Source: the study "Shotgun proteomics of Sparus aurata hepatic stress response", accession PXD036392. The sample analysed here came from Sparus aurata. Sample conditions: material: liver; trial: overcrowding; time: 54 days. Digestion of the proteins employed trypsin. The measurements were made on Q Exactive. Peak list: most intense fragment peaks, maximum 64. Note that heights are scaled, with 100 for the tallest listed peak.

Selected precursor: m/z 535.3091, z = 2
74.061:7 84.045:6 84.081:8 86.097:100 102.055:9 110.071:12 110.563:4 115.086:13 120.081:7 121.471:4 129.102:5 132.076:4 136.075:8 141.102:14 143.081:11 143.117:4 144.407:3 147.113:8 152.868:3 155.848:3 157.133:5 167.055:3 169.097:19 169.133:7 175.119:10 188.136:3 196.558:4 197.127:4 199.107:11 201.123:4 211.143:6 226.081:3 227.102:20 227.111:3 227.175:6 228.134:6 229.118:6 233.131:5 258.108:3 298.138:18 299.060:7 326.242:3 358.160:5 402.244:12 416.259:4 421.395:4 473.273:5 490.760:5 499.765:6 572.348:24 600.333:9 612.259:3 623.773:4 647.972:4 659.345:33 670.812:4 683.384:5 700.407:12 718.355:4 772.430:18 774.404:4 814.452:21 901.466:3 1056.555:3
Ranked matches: {"AAINQGINLR": "99%"}
Modifications: none; Error: -0.3 ppm; Share of listed intensity explained: 37%; Bonds covered: 6 of 9; Protein match: Leukocyte cell derived chemotaxin 2, tandem duplicate 1 (lect2.1, A0A671X1X3); Location: 104-113; Neutral mass: 1068.604 Da; Order taken from the database: G6-I7, N8-L9
Peak annotations:
ion	m/z
imm. Q-NH3	84.05
imm. L/I	86.10
a2	115.09
b2	143.08
y1	175.12
y3	402.24
y5	572.35
y6-NH3	683.38
y6	700.41
y7	814.45